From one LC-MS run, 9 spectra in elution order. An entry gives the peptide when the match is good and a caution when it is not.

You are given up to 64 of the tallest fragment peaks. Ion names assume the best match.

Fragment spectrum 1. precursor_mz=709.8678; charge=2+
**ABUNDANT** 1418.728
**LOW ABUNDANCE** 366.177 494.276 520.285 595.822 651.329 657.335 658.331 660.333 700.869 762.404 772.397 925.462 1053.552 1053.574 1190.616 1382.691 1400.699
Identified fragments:
mz,ion
762.404,y7
925.462,y8 +Y
1053.552,y9 +K
1190.616,y10 +H
660.333,y11²⁺ +E
366.177,b3 +VEH
494.276,b4 +K
657.335,b5 +Y
651.329,y11-H2O²⁺
1418.728,prec
Putative peptide: VEHKYEITNTGK (fairly confident)
Calculated monoisotopic mass: 1417.7201 Da; Precursor neutral mass: 1417.721 Da

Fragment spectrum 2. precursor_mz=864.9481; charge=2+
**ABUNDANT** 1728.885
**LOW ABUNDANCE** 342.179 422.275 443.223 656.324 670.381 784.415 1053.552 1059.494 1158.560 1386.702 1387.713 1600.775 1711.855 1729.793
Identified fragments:
mz,ion
422.275,y3 +FKK
1059.494,y8
1158.560,y9 +V
1387.713,y11 +TK
342.179,b3 +NNI
443.223,b4 +T
670.381,b6 +KV
Putative peptide: NNITKVDTYEEFKK (fairly confident)
Calculated monoisotopic mass: 1727.8730 Da; Precursor neutral mass: 1727.882 Da

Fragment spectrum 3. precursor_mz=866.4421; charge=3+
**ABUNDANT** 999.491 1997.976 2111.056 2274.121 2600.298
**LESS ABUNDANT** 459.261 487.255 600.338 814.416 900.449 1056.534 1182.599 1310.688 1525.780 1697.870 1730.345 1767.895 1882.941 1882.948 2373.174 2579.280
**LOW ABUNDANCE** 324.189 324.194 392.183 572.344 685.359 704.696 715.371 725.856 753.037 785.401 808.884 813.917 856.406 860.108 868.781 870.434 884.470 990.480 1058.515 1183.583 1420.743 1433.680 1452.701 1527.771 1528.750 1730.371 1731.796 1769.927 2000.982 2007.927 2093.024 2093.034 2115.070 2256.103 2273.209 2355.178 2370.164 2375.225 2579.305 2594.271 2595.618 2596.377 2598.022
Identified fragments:
mz,ion
785.401,y6
884.470,y7 +V
1182.599,y10 +PNS
1310.688,y11 +K
1525.780,y13 +SQ
1697.870,y15 +AT
1882.941,y17 +NA
1997.976,y18 +D
999.491,y18²⁺
2111.056,y19 +L
2274.121,y20 +Y
2373.174,y21 +V
324.189,b3 +[Gln->pyro-Glu]-QLV
487.255,b4 +Y
600.338,b5 +L
715.371,b6 +D
900.449,b8 +NA
813.917,b15²⁺
1420.743,y12-H2O
990.480,y18-H2O²⁺
2093.034,y19-H2O
2256.103,y20-H2O
2355.178,y21-H2O
459.261,a4
572.344,a5
392.183,int YLD
814.416,b15²⁺+i
Putative peptide: [Gln->pyro-Glu]-QLVYLDNAATSQKPNSVLEVC[Carbamidomethyl]HK (confident)
Calculated monoisotopic mass: 2596.2955 Da; Precursor neutral mass: 2596.304 Da

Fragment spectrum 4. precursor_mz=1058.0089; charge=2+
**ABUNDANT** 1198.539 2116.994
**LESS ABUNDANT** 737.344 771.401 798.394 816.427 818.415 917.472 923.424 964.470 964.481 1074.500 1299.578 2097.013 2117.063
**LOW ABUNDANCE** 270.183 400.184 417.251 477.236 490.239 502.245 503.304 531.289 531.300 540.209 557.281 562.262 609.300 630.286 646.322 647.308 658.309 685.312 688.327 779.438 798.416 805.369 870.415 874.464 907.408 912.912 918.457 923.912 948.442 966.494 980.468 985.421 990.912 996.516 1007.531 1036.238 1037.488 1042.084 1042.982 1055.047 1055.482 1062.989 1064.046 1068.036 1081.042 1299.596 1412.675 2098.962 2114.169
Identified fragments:
mz,ion
609.300,y5
737.344,y7 +GA
1198.539,y11
1299.578,y12 +T
1412.675,y13 +I
923.424,y17²⁺
270.183,b3 +GVL
417.251,b4 +F
531.289,b5 +N
646.322,b6 +D
816.427,b8 +GI
917.472,b9 +T
798.416,b8-H2O
996.516,b10-H2O
400.184,int NDGI
Putative peptide: GVLFNDGITPYNSGAEFGEK (fairly confident)
Calculated monoisotopic mass: 2113.9956 Da; Precursor neutral mass: 2114.003 Da

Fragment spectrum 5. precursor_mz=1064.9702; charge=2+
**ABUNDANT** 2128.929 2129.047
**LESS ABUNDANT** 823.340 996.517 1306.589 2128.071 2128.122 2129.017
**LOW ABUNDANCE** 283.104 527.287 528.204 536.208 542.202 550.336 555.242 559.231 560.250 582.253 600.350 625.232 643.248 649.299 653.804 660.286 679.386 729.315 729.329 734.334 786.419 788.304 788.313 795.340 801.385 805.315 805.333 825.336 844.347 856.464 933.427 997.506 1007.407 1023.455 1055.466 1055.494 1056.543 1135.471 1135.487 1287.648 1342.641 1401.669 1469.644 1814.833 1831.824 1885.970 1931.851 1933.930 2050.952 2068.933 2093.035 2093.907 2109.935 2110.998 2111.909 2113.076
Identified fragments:
mz,ion
536.208,y4
649.299,y5 +L
1023.455,y9
1306.589,y11 +PW
653.804,y11²⁺
1469.644,y12 +Y
559.231,b6
660.286,b7 +T
823.340,b8 +Y
795.340,y6-NH3
933.427,y16-H2O²⁺
542.202,b6-NH3
643.248,b7-NH3
805.333,b8-H2O
2128.929,prec
Putative peptide: GGMQNATYPWGGPYLMDDR (fairly confident)
Calculated monoisotopic mass: 2127.9142 Da; Precursor neutral mass: 2127.926 Da

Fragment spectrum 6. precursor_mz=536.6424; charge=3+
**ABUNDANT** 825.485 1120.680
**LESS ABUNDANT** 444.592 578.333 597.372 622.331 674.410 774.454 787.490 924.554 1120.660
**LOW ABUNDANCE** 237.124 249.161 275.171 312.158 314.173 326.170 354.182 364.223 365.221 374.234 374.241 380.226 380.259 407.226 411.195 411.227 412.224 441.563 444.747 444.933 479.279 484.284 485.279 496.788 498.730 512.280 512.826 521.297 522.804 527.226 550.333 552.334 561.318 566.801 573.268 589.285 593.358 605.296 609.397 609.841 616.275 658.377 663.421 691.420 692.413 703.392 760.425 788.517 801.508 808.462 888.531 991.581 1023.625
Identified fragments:
mz,ion
484.284,y4
597.372,y5 +L
825.485,y7 +DI
924.554,y8 +V
1023.625,y9 +V
1120.680,y10 +P
444.592,y12³⁺ +PN
808.462,y7-NH3
552.334,y10-NH3²⁺
249.161,a2
314.173,int VVD
411.227,int PVVD
Putative peptide: LYPNPVVDILHISK (fairly confident)
Calculated monoisotopic mass: 1606.9083 Da; Precursor neutral mass: 1606.905 Da

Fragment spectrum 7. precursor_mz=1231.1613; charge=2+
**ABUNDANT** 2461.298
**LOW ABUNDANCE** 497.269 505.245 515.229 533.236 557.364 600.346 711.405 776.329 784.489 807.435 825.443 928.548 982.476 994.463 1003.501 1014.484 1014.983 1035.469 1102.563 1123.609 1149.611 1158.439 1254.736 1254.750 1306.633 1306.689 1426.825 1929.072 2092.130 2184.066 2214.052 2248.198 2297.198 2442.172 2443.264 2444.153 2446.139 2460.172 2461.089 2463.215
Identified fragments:
mz,ion
557.364,y5
784.489,y7 +NL
928.548,y9 +GS
1254.736,y12 +VNI
1426.825,y14 +TA
1929.072,y18
2092.130,y19 +Y
1123.609,y21²⁺ +PG
533.236,b5
1035.469,b9
1306.633,b12 +TAV
515.229,b5-H2O
2184.066,b21-H2O
2297.198,b22-H2O
2461.298,prec
Putative peptide: TNPGYPIEYTAVNIGSNLPVTIK (fairly confident)
Calculated monoisotopic mass: 2460.2900 Da; Precursor neutral mass: 2460.308 Da

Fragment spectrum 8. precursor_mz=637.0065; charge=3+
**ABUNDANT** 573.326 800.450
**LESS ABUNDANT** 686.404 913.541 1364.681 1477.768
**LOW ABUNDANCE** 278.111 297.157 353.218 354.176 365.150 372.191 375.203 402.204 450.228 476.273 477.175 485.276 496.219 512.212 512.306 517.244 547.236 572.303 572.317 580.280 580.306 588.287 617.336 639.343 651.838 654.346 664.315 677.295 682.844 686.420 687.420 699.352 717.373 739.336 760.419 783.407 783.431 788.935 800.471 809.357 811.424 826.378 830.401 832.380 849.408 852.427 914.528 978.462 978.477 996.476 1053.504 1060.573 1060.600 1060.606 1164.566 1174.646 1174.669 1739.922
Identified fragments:
mz,ion
476.273,y4
573.326,y5 +P
686.404,y6 +L
800.450,y7 +N
913.541,y8 +L
1060.606,y9 +F
1174.646,y10 +N
580.306,y15³⁺
372.191,b4
485.276,b5 +I
572.303,b6 +S
849.408,b8 +YN
996.476,b9 +F
783.431,y7-NH3
760.419,y13-H2O²⁺
354.176,b4-H2O
832.380,b8-NH3
978.462,b9-H2O
278.111,int YN
375.203,int NFL
512.212,int SYNF
Putative peptide: GINSISYNFLNLPSEIK (confident)
Calculated monoisotopic mass: 1907.9993 Da; Precursor neutral mass: 1907.998 Da

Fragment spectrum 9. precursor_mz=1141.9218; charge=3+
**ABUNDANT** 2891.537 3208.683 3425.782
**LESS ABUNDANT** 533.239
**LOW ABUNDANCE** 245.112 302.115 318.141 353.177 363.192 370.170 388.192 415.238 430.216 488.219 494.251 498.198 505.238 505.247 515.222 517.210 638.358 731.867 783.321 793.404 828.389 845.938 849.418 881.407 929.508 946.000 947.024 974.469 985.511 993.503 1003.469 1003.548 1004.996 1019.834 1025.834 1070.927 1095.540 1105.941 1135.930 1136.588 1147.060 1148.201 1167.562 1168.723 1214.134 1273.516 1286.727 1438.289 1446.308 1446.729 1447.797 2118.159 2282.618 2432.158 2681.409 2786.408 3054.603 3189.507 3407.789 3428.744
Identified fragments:
mz,ion
638.358,y5
946.000,y17²⁺
2118.159,y19 +NI
2681.409,y24
2891.537,y26 +PI
3054.603,y27 +Y
3208.683,y29 +PG
370.170,b4
533.239,b5 +Y
2786.408,b26
515.222,b5-H2O
505.238,a5
1135.930,prec-H2O³⁺
Putative peptide: TNPGYPIEYTAVNIGSNLPVTIKVEDQVTYK (tentative)
Precursor neutral mass: 3422.744 Da

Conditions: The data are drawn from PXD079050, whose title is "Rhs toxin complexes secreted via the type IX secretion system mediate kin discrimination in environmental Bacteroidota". Origin (species): Chryseobacterium nematophagum. Recorded for this sample: material: culture supernatant (secreted proteins); genotype: wild type; time: overnight culture; extract: TCA precipitation. The enzyme used for digestion was trypsin. Measurements were performed with timsTOF HT as the instrument.